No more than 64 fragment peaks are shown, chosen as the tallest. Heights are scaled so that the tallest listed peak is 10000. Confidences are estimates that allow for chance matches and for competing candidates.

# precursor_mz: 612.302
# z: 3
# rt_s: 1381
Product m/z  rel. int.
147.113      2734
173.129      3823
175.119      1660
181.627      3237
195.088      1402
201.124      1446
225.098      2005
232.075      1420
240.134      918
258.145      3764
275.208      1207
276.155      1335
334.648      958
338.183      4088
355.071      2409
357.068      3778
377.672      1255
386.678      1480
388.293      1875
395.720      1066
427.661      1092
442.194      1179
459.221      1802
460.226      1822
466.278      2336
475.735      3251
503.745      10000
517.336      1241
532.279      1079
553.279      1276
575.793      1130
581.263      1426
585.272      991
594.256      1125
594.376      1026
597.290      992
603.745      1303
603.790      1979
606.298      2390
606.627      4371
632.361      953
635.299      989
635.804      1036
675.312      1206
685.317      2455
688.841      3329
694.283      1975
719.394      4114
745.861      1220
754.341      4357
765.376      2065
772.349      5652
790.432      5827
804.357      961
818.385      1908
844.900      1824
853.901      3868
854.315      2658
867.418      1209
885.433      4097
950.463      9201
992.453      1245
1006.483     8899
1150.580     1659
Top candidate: KSENPESIC[+57.0215]ASDKIEK
Probability correct: 0.99
Theoretical neutral mass: 1833.8778 Da
Share of listed intensity explained: 51%
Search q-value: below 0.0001
Neutral mass: 1833.884 Da
Fragment ions: {"y1": 147.113, "internal-C[+57.0215]A": 232.075, "y2-18": 258.145, "y2": 276.155, "b6-17(2+)": 334.648, "b7-18(2+)": 377.672, "b7(2+)": 386.678, "y7(2+)": 395.720, "b4-17": 442.194, "b4": 459.221, "y8(2+)": 475.735, "y4": 517.336, "y9(2+)": 532.279, "y10(2+)": 575.793, "prec-18(3+)": 606.298, "prec-17(3+)": 606.627, "y5": 632.361, "b6": 685.317, "y12(2+)": 688.841, "y6": 719.394, "y13(2+)": 745.861, "b7-18": 754.341, "b7": 772.349, "y7": 790.432, "b15(2+)": 844.900, "y15(2+)": 853.901, "b8-18": 867.418, "b8": 885.433, "y8": 950.463, "y10": 1150.580}
Likely also present: SLGASGGNSVPGSPAHGGGGGR, charge 3, m/z 612.63; its peaks: y1 175.119, b2 201.124, y6 460.226, y7 597.290, y9 765.376, y12 1006.483

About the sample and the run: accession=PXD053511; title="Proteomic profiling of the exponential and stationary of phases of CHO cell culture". Sample species: Cricetulus griseus. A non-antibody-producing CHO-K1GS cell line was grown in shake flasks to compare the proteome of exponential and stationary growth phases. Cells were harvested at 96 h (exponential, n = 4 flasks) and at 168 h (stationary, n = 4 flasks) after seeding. The sample: strain: CHO-K1GS (non-antibody producing); material: cell pellet; medium: CD FortiCHO with 4 mM L-glutamine; treatment: cycloheximide before harvest; dose: 100 µg/ml for 5 min; time: 96 h (exponential phase). The digest was prepared with trypsin. Precursors were fragmented using HCD; instrument: Orbitrap Eclipse.